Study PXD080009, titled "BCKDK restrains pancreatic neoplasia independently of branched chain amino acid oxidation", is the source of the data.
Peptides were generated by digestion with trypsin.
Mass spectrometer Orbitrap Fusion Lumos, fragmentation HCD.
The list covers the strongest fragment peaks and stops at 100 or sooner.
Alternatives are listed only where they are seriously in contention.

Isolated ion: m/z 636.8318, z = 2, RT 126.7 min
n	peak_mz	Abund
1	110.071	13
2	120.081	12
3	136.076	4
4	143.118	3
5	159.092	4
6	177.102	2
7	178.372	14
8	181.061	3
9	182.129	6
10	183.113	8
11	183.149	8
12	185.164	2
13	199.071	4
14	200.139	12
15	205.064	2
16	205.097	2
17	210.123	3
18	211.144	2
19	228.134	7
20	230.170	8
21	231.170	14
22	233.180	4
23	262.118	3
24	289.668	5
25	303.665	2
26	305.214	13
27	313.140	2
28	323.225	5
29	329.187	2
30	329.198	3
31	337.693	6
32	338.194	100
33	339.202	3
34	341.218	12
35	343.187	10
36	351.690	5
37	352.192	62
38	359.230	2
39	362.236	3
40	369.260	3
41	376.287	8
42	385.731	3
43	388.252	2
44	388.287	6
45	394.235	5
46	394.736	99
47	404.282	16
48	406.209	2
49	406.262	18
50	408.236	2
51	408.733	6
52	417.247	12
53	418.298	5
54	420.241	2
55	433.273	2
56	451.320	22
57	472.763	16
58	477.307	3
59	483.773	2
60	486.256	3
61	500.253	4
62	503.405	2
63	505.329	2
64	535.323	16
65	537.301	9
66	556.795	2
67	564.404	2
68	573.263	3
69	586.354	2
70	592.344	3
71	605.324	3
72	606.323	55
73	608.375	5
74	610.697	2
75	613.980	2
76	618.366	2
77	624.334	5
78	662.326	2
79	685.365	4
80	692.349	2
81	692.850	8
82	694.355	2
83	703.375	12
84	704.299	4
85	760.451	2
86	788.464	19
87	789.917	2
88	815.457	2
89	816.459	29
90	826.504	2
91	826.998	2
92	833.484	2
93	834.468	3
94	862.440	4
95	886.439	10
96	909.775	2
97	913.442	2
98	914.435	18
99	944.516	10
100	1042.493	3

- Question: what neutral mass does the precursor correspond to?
  1271.649 Da; that is (m/z − 1.00728) times 2.

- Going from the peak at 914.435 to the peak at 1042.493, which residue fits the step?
  That is a gap of 128.058, so it matches glutamine (Q) (residue mass 128.059).

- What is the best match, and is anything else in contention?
  (tmtpro)-TMS(ph)PIQVL
ID confidence: near certain
Other candidates: none found

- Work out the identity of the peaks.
  y2 at 231.170, cleaved tag at 305.214, y3-H2O at 341.218, y3 at 359.230, b1 at 406.262, b2 at 537.301, b3-H3PO4 at 606.323, b4-H3PO4 at 703.375, b3 at 704.299, b5-H3PO4 at 816.459, a5 at 886.439, b5 at 914.435, b6-H3PO4 at 944.516, b6 at 1042.493

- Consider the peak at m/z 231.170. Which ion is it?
  That's y2 at m/z 231.170, in other words the last 2 residues (VL), charge 1+.

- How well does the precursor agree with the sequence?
  A theoretical m/z of 636.8333 puts the error at -2.4 ppm.

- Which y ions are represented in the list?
  y2 and y3.